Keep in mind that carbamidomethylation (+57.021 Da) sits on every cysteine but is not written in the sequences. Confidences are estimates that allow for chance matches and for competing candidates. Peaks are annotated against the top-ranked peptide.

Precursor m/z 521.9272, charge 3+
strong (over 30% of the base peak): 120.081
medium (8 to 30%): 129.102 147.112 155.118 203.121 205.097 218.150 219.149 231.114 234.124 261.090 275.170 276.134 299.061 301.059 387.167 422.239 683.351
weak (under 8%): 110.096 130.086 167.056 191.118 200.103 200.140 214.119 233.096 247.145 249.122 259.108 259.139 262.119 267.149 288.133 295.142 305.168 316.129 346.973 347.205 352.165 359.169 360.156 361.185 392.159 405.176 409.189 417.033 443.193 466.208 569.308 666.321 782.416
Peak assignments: y1 +K (147.112), y2 +A (218.150), y3 +G (275.170), y4 +F (422.239), y5 +F (569.308), y6 +N (683.351), y7 +V (782.416), b2 +VM (231.114), b3 +E (360.156), y1-H2O (129.102), y1-NH3 (130.086), y2-H2O (200.140), y6-NH3 (666.321), a2 (203.121), int. FG (205.097), int. VN (214.119), int. FV-CO (219.149), int. ME-CO (233.096), int. NF-CO (234.124), int. FV (247.145), int. ME (261.090), int. NF (262.119), int. FF-CO (267.149), int. FGA (276.134), int. FF (295.142), int. FFG (352.165), int. FVN (361.185), int. EFGA (405.176), int. NFF (409.189), int. NFFG (466.208), immonium F (120.081)
Candidate: VMEFGAFVNFFGAK (confidence 0.99)
Mods: none
Elemental formula: C76H106N16O18S
Calculated mass: 1562.7592 Da
Bonds covered: 9 of 13
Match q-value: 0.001
Protein match: Polyribonucleotide nucleotidyltransferase (pnp, N0BAF9)
Neutral mass: 1562.760 Da
Order taken from the database: V1-M2, F4-F7

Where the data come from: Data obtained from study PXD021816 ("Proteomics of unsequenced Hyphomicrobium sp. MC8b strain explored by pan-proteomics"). Species sampled: Hyphomicrobium sp. MC8b. Conditions of this sample: strain: MC8b; material: cells; medium: mineral minimal medium; time: exponential phase; genome: PRJEB40967. Protease for the digest: trypsin. Measurements were performed with Q Exactive HF as the instrument.